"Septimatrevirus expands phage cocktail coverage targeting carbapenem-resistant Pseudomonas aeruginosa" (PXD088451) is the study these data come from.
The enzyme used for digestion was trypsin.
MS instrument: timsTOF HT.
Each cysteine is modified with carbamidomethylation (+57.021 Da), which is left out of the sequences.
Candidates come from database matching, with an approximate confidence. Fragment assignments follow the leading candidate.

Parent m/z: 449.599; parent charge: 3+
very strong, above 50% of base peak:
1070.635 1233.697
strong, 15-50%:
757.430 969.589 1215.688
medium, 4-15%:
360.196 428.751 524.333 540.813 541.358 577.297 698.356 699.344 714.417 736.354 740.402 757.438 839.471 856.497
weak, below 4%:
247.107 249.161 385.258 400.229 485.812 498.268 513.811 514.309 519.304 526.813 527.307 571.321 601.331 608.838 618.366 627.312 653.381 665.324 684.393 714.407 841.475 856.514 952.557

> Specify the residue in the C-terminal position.
Arginine, symbol R.

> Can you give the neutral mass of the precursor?
The neutral mass is 1345.775 Da, from (m/z − 1.00728) × 3.

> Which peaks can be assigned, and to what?
y4 (541.358); y6 (757.430); y7 (856.497); y7 2+ (428.751); y8 (969.589); y9 (1070.635); y10 (1233.697); y4-NH3 (524.333); y5-NH3 (653.381); y6-NH3 (740.402); y7-NH3 (839.471); y8-NH3 (952.557); y9-H2O 2+ (526.813); y9-NH3 2+ (527.307); y10-H2O (1215.688); y10-NH3 2+ (608.838); b3-H2O (360.196); a2 (249.161)

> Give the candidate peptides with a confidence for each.
IYTLVSEPLRR
Estimated confidence: high, 99%

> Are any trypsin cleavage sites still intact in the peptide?
1 in total, after R10.

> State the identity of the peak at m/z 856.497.
The m/z 856.497 peak is y7, meaning the last 7 residues (VSEPLRR), charge 1+.

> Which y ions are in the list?
y4, y6, y7, y8, y9 and y10.